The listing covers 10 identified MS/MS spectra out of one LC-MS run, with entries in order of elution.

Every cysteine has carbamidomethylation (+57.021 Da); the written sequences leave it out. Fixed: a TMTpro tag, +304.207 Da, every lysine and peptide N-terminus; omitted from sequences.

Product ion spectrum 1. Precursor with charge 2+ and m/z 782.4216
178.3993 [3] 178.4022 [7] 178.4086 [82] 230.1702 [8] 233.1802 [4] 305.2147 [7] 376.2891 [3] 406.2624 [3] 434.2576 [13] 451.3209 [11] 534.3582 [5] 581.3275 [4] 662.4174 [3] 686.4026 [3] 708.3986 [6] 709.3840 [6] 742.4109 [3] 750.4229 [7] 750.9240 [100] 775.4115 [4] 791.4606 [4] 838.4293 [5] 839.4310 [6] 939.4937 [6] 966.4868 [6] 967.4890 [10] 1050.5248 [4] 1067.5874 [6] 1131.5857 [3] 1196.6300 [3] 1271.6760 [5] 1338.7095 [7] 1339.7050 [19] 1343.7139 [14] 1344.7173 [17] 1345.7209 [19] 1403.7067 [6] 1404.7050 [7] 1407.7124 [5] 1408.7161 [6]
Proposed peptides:
1. EFQEQM(+15.99)K | 90%
Assigned peaks:
178.3993 [3] [n/a] 178.4022 [7] [n/a] 178.4086 [82] [n/a] 230.1702 [8] [n/a] 233.1802 [4] [n/a] 305.2147 [7] [tag ion] 376.2891 [3] [n/a] 406.2624 [3] [a1] 434.2576 [13] [b1] 451.3209 [11] [y1] 534.3582 [5] [y2-CH4SO] 581.3275 [4] [b2] 662.4174 [3] [y3-CH4SO] 686.4026 [3] [n/a] 708.3986 [6] [n/a] 709.3840 [6] [b3] 742.4109 [3] [n/a] 750.4229 [7] [precursor-CH4SO++] 750.9240 [100] [n/a] 775.4115 [4] [n/a] 791.4606 [4] [y4-CH4SO] 838.4293 [5] [b4] 839.4310 [6] [n/a] 939.4937 [6] [n/a] 966.4868 [6] [b5] 967.4890 [10] [n/a] 1050.5248 [4] [n/a] 1067.5874 [6] [n/a] 1131.5857 [3] [n/a] 1196.6300 [3] [n/a] 1271.6760 [5] [n/a] 1338.7095 [7] [n/a] 1339.7050 [19] [n/a] 1343.7139 [14] [n/a] 1344.7173 [17] [n/a] 1345.7209 [19] [n/a] 1403.7067 [6] [n/a] 1404.7050 [7] [n/a] 1407.7124 [5] [n/a] 1408.7161 [6] [n/a]

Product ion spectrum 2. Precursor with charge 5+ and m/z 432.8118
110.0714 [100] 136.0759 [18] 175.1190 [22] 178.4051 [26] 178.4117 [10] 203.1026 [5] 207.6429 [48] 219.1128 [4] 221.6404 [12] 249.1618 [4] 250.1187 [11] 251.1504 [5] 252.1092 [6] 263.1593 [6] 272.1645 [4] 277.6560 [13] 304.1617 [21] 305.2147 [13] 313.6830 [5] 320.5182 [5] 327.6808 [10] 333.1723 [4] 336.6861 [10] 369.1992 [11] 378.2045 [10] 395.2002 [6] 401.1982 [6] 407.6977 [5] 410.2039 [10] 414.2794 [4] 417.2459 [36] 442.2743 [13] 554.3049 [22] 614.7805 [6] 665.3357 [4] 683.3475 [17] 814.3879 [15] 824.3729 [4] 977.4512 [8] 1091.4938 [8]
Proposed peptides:
1. HTEM(+15.99)IHNYMEHLER | 99%
Assigned peaks:
110.0714 [100] [Imm-H] 136.0759 [18] [Imm-Y] 175.1190 [22] [y1] 178.4051 [26] [n/a] 178.4117 [10] [n/a] 203.1026 [5] [n/a] 207.6429 [48] [n/a] 219.1128 [4] [n/a] 221.6404 [12] [b1++] 249.1618 [4] [n/a] 250.1187 [11] [n/a] 251.1504 [5] [internal-IH] 252.1092 [6] [internal-HN] 263.1593 [6] [b2-H2O++] 272.1645 [4] [b2++] 277.6560 [13] [y4++] 304.1617 [21] [y2] 305.2147 [13] [tag ion] 313.6830 [5] [n/a] 320.5182 [5] [n/a] 327.6808 [10] [b3-H2O++] 333.1723 [4] [y5-H2O++] 336.6861 [10] [b3++] 369.1992 [11] [n/a] 378.2045 [10] [n/a] 395.2002 [6] [b7+++] 401.1982 [6] [b4-H2O++] 407.6977 [5] [y6++] 410.2039 [10] [b4++] 414.2794 [4] [a1] 417.2459 [36] [y3] 442.2743 [13] [b1] 554.3049 [22] [y4] 614.7805 [6] [y9++] 665.3357 [4] [y5-H2O] 683.3475 [17] [y5] 814.3879 [15] [y6] 824.3729 [4] [n/a] 977.4512 [8] [y7] 1091.4938 [8] [y8]

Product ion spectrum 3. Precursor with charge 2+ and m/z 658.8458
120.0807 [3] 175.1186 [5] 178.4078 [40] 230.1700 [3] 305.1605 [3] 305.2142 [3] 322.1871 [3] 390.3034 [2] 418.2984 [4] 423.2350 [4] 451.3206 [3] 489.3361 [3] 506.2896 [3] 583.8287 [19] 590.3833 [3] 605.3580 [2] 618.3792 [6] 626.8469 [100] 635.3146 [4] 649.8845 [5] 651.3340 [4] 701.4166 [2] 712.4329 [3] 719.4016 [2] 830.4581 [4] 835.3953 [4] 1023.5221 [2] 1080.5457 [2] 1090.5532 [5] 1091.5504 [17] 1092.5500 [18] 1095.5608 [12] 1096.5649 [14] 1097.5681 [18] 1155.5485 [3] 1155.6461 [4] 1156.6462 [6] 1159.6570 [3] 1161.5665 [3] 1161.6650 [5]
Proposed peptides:
1. LAEM(+15.99)ETFR | 90%
Assigned peaks:
120.0807 [3] [Imm-F] 175.1186 [5] [y1] 178.4078 [40] [n/a] 230.1700 [3] [n/a] 305.1605 [3] [y2-NH3] 305.2142 [3] [tag ion] 322.1871 [3] [y2] 390.3034 [2] [a1] 418.2984 [4] [b1] 423.2350 [4] [y3] 451.3206 [3] [n/a] 489.3361 [3] [b2] 506.2896 [3] [n/a] 583.8287 [19] [n/a] 590.3833 [3] [a3] 605.3580 [2] [n/a] 618.3792 [6] [b3] 626.8469 [100] [precursor-CH4SO++] 635.3146 [4] [y5-CH4SO] 649.8845 [5] [n/a] 651.3340 [4] [n/a] 701.4166 [2] [b4-CH4SO] 712.4329 [3] [n/a] 719.4016 [2] [n/a] 830.4581 [4] [b5-CH4SO] 835.3953 [4] [y7-CH4SO] 1023.5221 [2] [n/a] 1080.5457 [2] [n/a] 1090.5532 [5] [n/a] 1091.5504 [17] [n/a] 1092.5500 [18] [n/a] 1095.5608 [12] [n/a] 1096.5649 [14] [n/a] 1097.5681 [18] [n/a] 1155.5485 [3] [n/a] 1155.6461 [4] [n/a] 1156.6462 [6] [n/a] 1159.6570 [3] [n/a] 1161.5665 [3] [n/a] 1161.6650 [5] [n/a]

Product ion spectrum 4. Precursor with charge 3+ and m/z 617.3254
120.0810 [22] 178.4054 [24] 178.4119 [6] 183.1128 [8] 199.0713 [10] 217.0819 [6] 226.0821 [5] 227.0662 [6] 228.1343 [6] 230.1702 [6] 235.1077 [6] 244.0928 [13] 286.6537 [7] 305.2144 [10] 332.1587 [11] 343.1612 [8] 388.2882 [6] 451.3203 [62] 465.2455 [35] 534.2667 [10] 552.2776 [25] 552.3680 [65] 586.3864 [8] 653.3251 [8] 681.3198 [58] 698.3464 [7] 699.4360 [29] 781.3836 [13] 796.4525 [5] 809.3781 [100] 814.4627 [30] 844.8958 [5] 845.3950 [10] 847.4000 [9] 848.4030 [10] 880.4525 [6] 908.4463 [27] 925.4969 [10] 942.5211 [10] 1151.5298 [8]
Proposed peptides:
1. CSEQVQDFTK | 99%
Assigned peaks:
120.0810 [22] [Imm-F] 178.4054 [24] [n/a] 178.4119 [6] [n/a] 183.1128 [8] [n/a] 199.0713 [10] [internal-SE-H2O] 217.0819 [6] [internal-SE] 226.0821 [5] [n/a] 227.0662 [6] [n/a] 228.1343 [6] [internal-QV] 230.1702 [6] [n/a] 235.1077 [6] [n/a] 244.0928 [13] [internal-QD] 286.6537 [7] [n/a] 305.2144 [10] [tag ion] 332.1587 [11] [n/a] 343.1612 [8] [internal-VQD] 388.2882 [6] [n/a] 451.3203 [62] [y1] 465.2455 [35] [b1] 534.2667 [10] [b2-H2O] 552.2776 [25] [b2] 552.3680 [65] [y2] 586.3864 [8] [n/a] 653.3251 [8] [a3] 681.3198 [58] [b3] 698.3464 [7] [n/a] 699.4360 [29] [y3] 781.3836 [13] [a4] 796.4525 [5] [y4-H2O] 809.3781 [100] [b4] 814.4627 [30] [y4] 844.8958 [5] [n/a] 845.3950 [10] [n/a] 847.4000 [9] [n/a] 848.4030 [10] [n/a] 880.4525 [6] [a5] 908.4463 [27] [b5] 925.4969 [10] [y5-NH3] 942.5211 [10] [y5] 1151.5298 [8] [b7]

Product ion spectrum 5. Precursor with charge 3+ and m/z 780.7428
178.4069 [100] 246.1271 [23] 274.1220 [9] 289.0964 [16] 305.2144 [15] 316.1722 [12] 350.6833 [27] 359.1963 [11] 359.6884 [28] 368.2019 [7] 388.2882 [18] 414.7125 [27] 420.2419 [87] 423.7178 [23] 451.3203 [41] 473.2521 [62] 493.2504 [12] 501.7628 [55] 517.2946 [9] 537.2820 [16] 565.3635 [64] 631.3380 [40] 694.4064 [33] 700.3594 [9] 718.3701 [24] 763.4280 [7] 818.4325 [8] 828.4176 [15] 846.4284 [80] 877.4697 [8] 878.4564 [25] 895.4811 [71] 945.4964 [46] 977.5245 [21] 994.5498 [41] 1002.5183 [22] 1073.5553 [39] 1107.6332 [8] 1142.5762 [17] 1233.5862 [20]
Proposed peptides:
1. DPNSQVGACIVNSENK | 99%
Assigned peaks:
178.4069 [100] [n/a] 246.1271 [23] [internal-CI-CO] 274.1220 [9] [internal-CI] 289.0964 [16] [internal-GAC] 305.2144 [15] [tag ion] 316.1722 [12] [n/a] 350.6833 [27] [n/a] 359.1963 [11] [n/a] 359.6884 [28] [n/a] 368.2019 [7] [n/a] 388.2882 [18] [n/a] 414.7125 [27] [n/a] 420.2419 [87] [b1] 423.7178 [23] [n/a] 451.3203 [41] [y1] 473.2521 [62] [n/a] 493.2504 [12] [n/a] 501.7628 [55] [n/a] 517.2946 [9] [b2] 537.2820 [16] [n/a] 565.3635 [64] [y2] 631.3380 [40] [b3] 694.4064 [33] [y3] 700.3594 [9] [b4-H2O] 718.3701 [24] [b4] 763.4280 [7] [y4-H2O] 818.4325 [8] [a5] 828.4176 [15] [b5-H2O] 846.4284 [80] [b5] 877.4697 [8] [y5-H2O] 878.4564 [25] [y5-NH3] 895.4811 [71] [y5] 945.4964 [46] [b6] 977.5245 [21] [y6-NH3] 994.5498 [41] [y6] 1002.5183 [22] [b7] 1073.5553 [39] [b8] 1107.6332 [8] [y7] 1142.5762 [17] [n/a] 1233.5862 [20] [b9]

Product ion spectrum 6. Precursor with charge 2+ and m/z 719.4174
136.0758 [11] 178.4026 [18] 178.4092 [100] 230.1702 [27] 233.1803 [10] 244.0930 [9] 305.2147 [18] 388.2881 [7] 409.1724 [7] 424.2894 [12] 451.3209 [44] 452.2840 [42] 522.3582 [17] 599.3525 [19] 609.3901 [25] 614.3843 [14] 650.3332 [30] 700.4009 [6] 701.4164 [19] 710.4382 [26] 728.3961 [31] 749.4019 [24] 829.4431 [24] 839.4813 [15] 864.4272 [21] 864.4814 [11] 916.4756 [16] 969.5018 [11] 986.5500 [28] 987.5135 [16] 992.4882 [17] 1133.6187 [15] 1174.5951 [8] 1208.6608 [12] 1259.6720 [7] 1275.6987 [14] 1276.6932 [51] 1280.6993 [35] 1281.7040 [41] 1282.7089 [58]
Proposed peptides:
1. FFETSAK | 99%
Assigned peaks:
136.0758 [11] [n/a] 178.4026 [18] [n/a] 178.4092 [100] [n/a] 230.1702 [27] [n/a] 233.1803 [10] [n/a] 244.0930 [9] [n/a] 305.2147 [18] [tag ion] 388.2881 [7] [n/a] 409.1724 [7] [n/a] 424.2894 [12] [a1] 451.3209 [44] [y1] 452.2840 [42] [b1] 522.3582 [17] [y2] 599.3525 [19] [b2] 609.3901 [25] [y3] 614.3843 [14] [n/a] 650.3332 [30] [n/a] 700.4009 [6] [a3] 701.4164 [19] [n/a] 710.4382 [26] [y4] 728.3961 [31] [b3] 749.4019 [24] [n/a] 829.4431 [24] [b4] 839.4813 [15] [y5] 864.4272 [21] [n/a] 864.4814 [11] [n/a] 916.4756 [16] [b5] 969.5018 [11] [b6-H2O] 986.5500 [28] [y6] 987.5135 [16] [b6] 992.4882 [17] [n/a] 1133.6187 [15] [n/a] 1174.5951 [8] [n/a] 1208.6608 [12] [n/a] 1259.6720 [7] [n/a] 1275.6987 [14] [n/a] 1276.6932 [51] [n/a] 1280.6993 [35] [n/a] 1281.7040 [41] [n/a] 1282.7089 [58] [n/a]

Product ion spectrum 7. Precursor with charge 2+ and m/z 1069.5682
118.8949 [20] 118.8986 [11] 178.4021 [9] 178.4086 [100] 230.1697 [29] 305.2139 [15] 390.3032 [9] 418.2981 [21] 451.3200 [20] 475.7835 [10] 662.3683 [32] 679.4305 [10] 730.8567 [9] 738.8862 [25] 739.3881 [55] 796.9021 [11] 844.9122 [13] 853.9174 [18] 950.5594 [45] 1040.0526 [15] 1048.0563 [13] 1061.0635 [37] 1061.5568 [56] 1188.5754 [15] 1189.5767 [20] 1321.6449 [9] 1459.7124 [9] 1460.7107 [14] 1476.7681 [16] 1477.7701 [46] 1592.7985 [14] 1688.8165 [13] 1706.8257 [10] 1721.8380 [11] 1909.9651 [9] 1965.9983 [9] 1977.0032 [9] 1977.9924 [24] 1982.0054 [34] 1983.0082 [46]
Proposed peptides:
1. LEDTYFDRDVEK | 90%
Assigned peaks:
118.8949 [20] [n/a] 118.8986 [11] [n/a] 178.4021 [9] [n/a] 178.4086 [100] [n/a] 230.1697 [29] [n/a] 305.2139 [15] [tag ion] 390.3032 [9] [a1] 418.2981 [21] [b1] 451.3200 [20] [y1] 475.7835 [10] [n/a] 662.3683 [32] [b3] 679.4305 [10] [y3] 730.8567 [9] [n/a] 738.8862 [25] [y9++] 739.3881 [55] [n/a] 796.9021 [11] [n/a] 844.9122 [13] [n/a] 853.9174 [18] [n/a] 950.5594 [45] [y5] 1040.0526 [15] [n/a] 1048.0563 [13] [n/a] 1061.0635 [37] [precursor-NH3++] 1061.5568 [56] [precursor-NH3++ M+1] 1188.5754 [15] [b7] 1189.5767 [20] [b7 M+1] 1321.6449 [9] [n/a] 1459.7124 [9] [b9] 1460.7107 [14] [b9 M+1] 1476.7681 [16] [y9] 1477.7701 [46] [n/a] 1592.7985 [14] [n/a] 1688.8165 [13] [n/a] 1706.8257 [10] [n/a] 1721.8380 [11] [n/a] 1909.9651 [9] [n/a] 1965.9983 [9] [n/a] 1977.0032 [9] [n/a] 1977.9924 [24] [n/a] 1982.0054 [34] [n/a] 1983.0082 [46] [n/a]

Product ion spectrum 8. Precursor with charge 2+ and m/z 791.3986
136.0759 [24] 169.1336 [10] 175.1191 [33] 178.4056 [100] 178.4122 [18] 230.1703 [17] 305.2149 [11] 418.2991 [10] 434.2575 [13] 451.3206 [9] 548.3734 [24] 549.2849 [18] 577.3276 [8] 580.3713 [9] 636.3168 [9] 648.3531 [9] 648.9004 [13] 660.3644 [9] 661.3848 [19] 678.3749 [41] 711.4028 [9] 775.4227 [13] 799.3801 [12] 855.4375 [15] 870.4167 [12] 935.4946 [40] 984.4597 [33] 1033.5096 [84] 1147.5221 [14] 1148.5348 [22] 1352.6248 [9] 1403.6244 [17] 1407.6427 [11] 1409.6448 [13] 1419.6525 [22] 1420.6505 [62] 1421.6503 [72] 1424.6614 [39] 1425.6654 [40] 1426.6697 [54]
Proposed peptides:
1. EDSYANYFIR | 99%
Assigned peaks:
136.0759 [24] [Imm-Y] 169.1336 [10] [n/a] 175.1191 [33] [y1] 178.4056 [100] [n/a] 178.4122 [18] [n/a] 230.1703 [17] [n/a] 305.2149 [11] [tag ion] 418.2991 [10] [n/a] 434.2575 [13] [b1] 451.3206 [9] [n/a] 548.3734 [24] [n/a] 549.2849 [18] [b2] 577.3276 [8] [n/a] 580.3713 [9] [n/a] 636.3168 [9] [b3] 648.3531 [9] [n/a] 648.9004 [13] [n/a] 660.3644 [9] [n/a] 661.3848 [19] [n/a] 678.3749 [41] [n/a] 711.4028 [9] [n/a] 775.4227 [13] [n/a] 799.3801 [12] [b4] 855.4375 [15] [n/a] 870.4167 [12] [b5] 935.4946 [40] [n/a] 984.4597 [33] [b6] 1033.5096 [84] [y8] 1147.5221 [14] [b7] 1148.5348 [22] [y9] 1352.6248 [9] [n/a] 1403.6244 [17] [n/a] 1407.6427 [11] [n/a] 1409.6448 [13] [n/a] 1419.6525 [22] [n/a] 1420.6505 [62] [n/a] 1421.6503 [72] [n/a] 1424.6614 [39] [n/a] 1425.6654 [40] [n/a] 1426.6697 [54] [n/a]

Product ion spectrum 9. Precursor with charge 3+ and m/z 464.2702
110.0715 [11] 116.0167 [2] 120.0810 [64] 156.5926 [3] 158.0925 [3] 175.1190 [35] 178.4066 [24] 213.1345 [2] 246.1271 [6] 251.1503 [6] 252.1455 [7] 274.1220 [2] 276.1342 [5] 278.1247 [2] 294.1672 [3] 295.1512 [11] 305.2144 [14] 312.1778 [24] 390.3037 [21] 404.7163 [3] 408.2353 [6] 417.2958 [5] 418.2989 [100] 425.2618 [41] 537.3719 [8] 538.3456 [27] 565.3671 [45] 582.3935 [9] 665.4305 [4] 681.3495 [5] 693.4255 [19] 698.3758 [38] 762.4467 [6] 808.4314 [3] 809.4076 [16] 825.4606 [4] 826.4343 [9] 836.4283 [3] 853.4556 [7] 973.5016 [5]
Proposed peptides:
1. LFQCLLHR | 99%
Assigned peaks:
110.0715 [11] [Imm-H] 116.0167 [2] [n/a] 120.0810 [64] [Imm-F] 156.5926 [3] [y2++] 158.0925 [3] [y1-NH3] 175.1190 [35] [y1] 178.4066 [24] [n/a] 213.1345 [2] [y3++] 246.1271 [6] [internal-CL-CO] 251.1503 [6] [internal-LH] 252.1455 [7] [n/a] 274.1220 [2] [internal-CL] 276.1342 [5] [internal-FQ] 278.1247 [2] [n/a] 294.1672 [3] [y2-H2O] 295.1512 [11] [y2-NH3] 305.2144 [14] [tag ion] 312.1778 [24] [y2] 390.3037 [21] [a1] 404.7163 [3] [n/a] 408.2353 [6] [y3-NH3] 417.2958 [5] [n/a] 418.2989 [100] [b1] 425.2618 [41] [y3] 537.3719 [8] [a2] 538.3456 [27] [y4] 565.3671 [45] [b2] 582.3935 [9] [n/a] 665.4305 [4] [a3] 681.3495 [5] [y5-NH3] 693.4255 [19] [b3] 698.3758 [38] [y5] 762.4467 [6] [n/a] 808.4314 [3] [n/a] 809.4076 [16] [y6-NH3] 825.4606 [4] [a4] 826.4343 [9] [y6] 836.4283 [3] [b4-NH3] 853.4556 [7] [b4] 973.5016 [5] [y7]

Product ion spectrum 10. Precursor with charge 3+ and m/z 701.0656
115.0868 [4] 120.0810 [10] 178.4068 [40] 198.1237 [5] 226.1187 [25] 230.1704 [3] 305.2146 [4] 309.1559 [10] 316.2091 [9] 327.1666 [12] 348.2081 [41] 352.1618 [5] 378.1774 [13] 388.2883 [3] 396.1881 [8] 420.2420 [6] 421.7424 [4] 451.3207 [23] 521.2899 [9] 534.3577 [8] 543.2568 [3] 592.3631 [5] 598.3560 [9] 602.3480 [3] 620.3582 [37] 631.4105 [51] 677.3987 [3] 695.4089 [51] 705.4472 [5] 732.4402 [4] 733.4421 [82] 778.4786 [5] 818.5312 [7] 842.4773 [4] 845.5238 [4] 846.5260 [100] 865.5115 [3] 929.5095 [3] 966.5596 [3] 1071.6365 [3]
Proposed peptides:
1. DTVLLPQTSFPM(+15.99)K | 99%
Assigned peaks:
115.0868 [4] [n/a] 120.0810 [10] [Imm-F] 178.4068 [40] [n/a] 198.1237 [5] [internal-PQ-CO] 226.1187 [25] [internal-PQ] 230.1704 [3] [n/a] 305.2146 [4] [tag ion] 309.1559 [10] [internal-PQT-H2O] 316.2091 [9] [y3-CH4SO++] 327.1666 [12] [internal-PQT] 348.2081 [41] [y3++] 352.1618 [5] [n/a] 378.1774 [13] [n/a] 388.2883 [3] [n/a] 396.1881 [8] [n/a] 420.2420 [6] [b1] 421.7424 [4] [y4++] 451.3207 [23] [y1] 521.2899 [9] [b2] 534.3577 [8] [y2-CH4SO] 543.2568 [3] [n/a] 592.3631 [5] [a3] 598.3560 [9] [y2] 602.3480 [3] [b3-H2O] 620.3582 [37] [b3] 631.4105 [51] [y3-CH4SO] 677.3987 [3] [y3-H2O] 695.4089 [51] [y3] 705.4472 [5] [a4] 732.4402 [4] [n/a] 733.4421 [82] [b4] 778.4786 [5] [y4-CH4SO] 818.5312 [7] [a5] 842.4773 [4] [y4] 845.5238 [4] [n/a] 846.5260 [100] [b5] 865.5115 [3] [y5-CH4SO] 929.5095 [3] [y5] 966.5596 [3] [y6-CH4SO] 1071.6365 [3] [b7]

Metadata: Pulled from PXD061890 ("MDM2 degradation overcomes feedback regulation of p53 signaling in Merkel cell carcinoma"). Derived from Homo sapiens. The study tests whether degrading MDM2 (KTX-049, KT-253) activates p53 more potently than inhibiting it (DS-3032) in Merkel cell carcinoma. In this dataset, virus-positive MCC cell lines MKL-1 and WaGa were treated in triplicate with DMSO, KTX-049 or DS-3032 for 1 or 24 h. Their proteomes were profiled by TMT multiplexing, with each run being one fraction of a cell-line plex. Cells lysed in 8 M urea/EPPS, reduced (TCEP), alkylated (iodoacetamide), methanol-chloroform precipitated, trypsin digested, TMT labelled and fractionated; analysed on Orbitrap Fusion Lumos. The protease used was trypsin. Recorded with HCD fragmentation (instrument: Orbitrap Fusion Lumos).